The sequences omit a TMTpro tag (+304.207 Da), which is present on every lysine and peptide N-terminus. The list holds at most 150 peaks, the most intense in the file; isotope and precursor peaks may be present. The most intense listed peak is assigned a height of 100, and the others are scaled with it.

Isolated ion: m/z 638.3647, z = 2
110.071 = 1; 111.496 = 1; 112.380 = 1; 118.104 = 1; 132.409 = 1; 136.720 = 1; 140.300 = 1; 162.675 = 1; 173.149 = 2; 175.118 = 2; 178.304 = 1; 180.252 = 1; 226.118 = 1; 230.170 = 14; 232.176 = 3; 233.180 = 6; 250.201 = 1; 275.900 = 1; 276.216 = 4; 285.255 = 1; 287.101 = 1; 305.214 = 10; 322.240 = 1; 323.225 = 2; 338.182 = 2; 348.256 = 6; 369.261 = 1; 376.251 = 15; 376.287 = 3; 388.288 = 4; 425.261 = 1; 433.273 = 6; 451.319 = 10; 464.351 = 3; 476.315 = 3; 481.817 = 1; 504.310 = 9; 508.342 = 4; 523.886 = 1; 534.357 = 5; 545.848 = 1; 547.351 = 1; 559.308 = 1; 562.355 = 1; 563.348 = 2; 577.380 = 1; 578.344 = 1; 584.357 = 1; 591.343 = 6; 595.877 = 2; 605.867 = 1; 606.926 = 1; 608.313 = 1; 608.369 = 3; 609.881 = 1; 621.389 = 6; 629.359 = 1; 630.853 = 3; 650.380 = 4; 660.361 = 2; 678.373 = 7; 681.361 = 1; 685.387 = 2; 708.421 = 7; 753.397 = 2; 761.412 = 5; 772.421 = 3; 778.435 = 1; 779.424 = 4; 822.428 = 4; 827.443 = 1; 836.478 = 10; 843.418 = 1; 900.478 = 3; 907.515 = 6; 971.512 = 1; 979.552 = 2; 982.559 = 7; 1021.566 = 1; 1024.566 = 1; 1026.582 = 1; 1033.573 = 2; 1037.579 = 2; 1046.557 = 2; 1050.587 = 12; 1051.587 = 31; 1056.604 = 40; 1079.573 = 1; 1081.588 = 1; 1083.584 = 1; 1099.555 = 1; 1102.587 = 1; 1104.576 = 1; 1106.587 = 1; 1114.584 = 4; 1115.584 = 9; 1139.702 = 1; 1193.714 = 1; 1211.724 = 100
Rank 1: AGASSM(ox)K (prob. 99%)
Modified residues: oxidation on M6
Formula: C41[13C]14H96N10[15N]4O17S
Monoisotopic mass: 1274.7150 Da
Cleavages seen: 6 of 6
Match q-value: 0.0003
Organism: Mus musculus
Measured neutral mass: 1274.715 Da
Fragment annotation: {"305.214": "intact tag", "348.256": "a1", "376.251": "b1", "433.273": "b2", "451.319": "y1", "476.315": "a3", "504.310": "b3", "534.357": "y2-64", "563.348": "a4", "591.343": "b4", "621.389": "y3-64", "629.359": "precursor-18(2+)", "650.380": "a5", "660.361": "b5-18", "678.373": "b5", "685.387": "y3", "708.421": "y4-64", "761.412": "b6-64", "772.421": "y4", "836.478": "y6-64", "900.478": "y6"}

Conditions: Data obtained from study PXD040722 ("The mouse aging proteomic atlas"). The sample is from Mus musculus. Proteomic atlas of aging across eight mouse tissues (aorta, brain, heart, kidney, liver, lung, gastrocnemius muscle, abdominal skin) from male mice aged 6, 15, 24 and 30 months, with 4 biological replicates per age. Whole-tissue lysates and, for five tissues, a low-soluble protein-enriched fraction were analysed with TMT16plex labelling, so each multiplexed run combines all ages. Sample details: strain: C57BL/6J; genotype: wild type; mixed in run: ages 6, 15, 24 and 30 months. The proteins had been digested by trypsin. The measurements were made on Orbitrap Fusion Lumos.